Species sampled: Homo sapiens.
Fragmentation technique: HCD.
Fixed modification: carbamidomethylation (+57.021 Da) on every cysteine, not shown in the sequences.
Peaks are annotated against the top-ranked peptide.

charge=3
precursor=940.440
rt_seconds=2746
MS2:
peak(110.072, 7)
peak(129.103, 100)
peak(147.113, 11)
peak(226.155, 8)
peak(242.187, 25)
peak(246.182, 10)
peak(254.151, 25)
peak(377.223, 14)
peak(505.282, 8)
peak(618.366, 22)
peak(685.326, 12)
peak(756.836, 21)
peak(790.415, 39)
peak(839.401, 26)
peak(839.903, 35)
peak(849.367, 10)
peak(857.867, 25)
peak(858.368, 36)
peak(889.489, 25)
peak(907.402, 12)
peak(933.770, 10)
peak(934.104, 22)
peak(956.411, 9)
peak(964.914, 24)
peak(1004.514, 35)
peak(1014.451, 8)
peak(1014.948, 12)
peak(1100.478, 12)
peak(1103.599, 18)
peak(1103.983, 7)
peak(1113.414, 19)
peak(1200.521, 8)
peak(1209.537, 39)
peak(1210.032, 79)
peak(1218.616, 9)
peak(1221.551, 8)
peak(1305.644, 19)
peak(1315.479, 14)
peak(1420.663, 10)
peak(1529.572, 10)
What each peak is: 147.113 [y1 +K], 246.182 [y2 +V], 377.223 [y3 +M], 505.282 [y4 +Q], 618.366 [y5 +L], 790.415 [y7 +GD], 889.489 [y8 +V], 1004.514 [y9 +D], 1218.616 [y11 +DV], 1305.644 [y12 +S], 1420.663 [y13 +D], 129.103 [y1-H2O], 1209.537 [y22-NH3++], 110.072 [Imm-H], 1210.032 [y22-NH3++ iso1]
Possible peptides:
#1 (+42.01)-TLKPDSTHSNEFDSDVDVGDLQMVK, probability 90%
Mods: acetylation on the N-terminus
Elemental formula: C119H187N31O46S
Calculated mass: 2818.2967 Da
Share of listed intensity explained: 51%
Backbone bonds with an ion: 11 of 24
Source protein: Pancreatic triacylglycerol lipase (PNLIP, P16233)
Residues: 392-416
Organism: Homo sapiens
Order taken from the database: T1-F12, D15-V16, G19-D20